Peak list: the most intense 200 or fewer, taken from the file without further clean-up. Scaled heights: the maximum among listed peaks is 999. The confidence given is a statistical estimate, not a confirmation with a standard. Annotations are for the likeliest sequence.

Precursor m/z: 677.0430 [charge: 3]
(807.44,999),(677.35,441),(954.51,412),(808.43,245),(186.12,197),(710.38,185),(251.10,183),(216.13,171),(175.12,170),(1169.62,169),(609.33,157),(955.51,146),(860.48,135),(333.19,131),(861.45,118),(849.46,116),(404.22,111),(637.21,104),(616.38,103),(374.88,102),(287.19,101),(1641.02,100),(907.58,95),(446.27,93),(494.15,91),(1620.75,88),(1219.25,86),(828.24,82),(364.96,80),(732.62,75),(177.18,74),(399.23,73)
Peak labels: 807.44 = y7; 954.51 = y8; 808.43 = y7 iso1; 186.12 = internal GK; 710.38 = y6; 216.13 = internal SK; 175.12 = y1; 1169.62 = y10; 609.33 = y5; 955.51 = y8 iso1; 860.48 = b8; 333.19 = b3; 404.22 = y7(2+)
Best hit: FGKVDSLLSKFPTSLYAR
P(correct): 90%
Close rivals: -
Modifications: none | Chemical formula: C95H149N23O26 | Theoretical neutral mass: 2028.1044 Da | Intensity explained: 59% | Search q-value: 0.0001 | Protein match: Cholesterol oxidase (ASPBRDRAFT_204420, A0A1L9URA2) | Location: 1091-1108 | Organism: Aspergillus brasiliensis | Measured neutral mass: 2028.107 Da

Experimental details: Species of origin: Aspergillus brasiliensis CBS 101740. The sample: strain: CBS 101740; material: conidia; treatment: pulsed light; dose: 1.24 J/cm2. Digestion: trypsin. Which instrument? Q Exactive HF.